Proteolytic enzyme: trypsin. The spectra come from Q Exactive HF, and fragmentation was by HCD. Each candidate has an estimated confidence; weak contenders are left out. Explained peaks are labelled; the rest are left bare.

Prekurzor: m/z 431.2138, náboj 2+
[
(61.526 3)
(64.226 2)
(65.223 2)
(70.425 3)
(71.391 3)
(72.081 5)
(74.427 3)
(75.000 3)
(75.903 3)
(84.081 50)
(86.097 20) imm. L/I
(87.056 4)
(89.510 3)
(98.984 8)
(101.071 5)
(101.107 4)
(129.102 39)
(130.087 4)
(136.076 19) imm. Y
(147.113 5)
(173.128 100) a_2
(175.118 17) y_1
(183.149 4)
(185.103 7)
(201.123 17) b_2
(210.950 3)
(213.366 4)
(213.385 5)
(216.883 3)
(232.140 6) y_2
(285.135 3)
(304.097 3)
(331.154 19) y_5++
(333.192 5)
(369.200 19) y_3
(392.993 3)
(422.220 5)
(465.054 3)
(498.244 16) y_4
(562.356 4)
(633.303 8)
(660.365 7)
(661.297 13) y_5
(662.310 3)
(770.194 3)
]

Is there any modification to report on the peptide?
No, there is none to report.

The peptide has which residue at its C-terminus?
Arginine, symbol R.

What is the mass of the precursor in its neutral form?
Result 860.413 Da; calc: (m/z − 1.00728) × 2.

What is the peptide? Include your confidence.
SLYEHGR (confidence 98%)